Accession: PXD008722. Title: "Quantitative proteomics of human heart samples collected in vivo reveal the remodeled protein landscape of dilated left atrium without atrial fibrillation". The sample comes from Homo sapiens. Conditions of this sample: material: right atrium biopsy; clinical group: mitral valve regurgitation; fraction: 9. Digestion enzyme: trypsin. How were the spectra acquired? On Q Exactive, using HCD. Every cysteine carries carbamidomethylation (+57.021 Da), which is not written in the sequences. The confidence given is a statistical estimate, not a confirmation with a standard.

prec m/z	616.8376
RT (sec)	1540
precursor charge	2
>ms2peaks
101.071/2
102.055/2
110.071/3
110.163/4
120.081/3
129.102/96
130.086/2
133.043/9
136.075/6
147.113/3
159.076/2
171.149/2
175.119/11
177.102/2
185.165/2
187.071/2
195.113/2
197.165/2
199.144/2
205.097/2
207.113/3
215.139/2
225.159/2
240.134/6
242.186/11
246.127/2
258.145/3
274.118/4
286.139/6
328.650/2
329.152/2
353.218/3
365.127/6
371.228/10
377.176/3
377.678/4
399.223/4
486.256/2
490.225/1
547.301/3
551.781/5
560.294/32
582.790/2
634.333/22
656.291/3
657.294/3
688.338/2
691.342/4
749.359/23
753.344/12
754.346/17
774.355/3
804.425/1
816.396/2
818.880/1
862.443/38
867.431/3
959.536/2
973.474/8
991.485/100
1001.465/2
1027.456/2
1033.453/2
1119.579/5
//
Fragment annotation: 102.06 = immonium E, 133.04 = immonium C(cam), 175.12 = y1, 225.16 = b2-NH3, 240.13 = int(KE-H2O), 242.19 = b2, 258.15 = int(KE), 353.22 = b3-H2O, 371.23 = b3, 486.26 = int(KELD), 547.30 = y4, 551.78 = y9-NH3²⁺, 560.29 = y9²⁺, 634.33 = y5, 749.36 = y6, 862.44 = y7, 973.47 = y8-H2O, 991.49 = y8, 1119.58 = y9
Best match: IKELDSCLVR
Chance of being right: 0.99
Mods: only the fixed ones; Calculated monoisotopic mass: 1231.6595 Da; Precursor mass error: +1.0 ppm; Bonds covered: 7 of 9; Protein match: Golgin subfamily A member 4 (GOLGA4, Q13439); Location: 1856-1865; Organism: Homo sapiens; Neutral mass: 1231.661 Da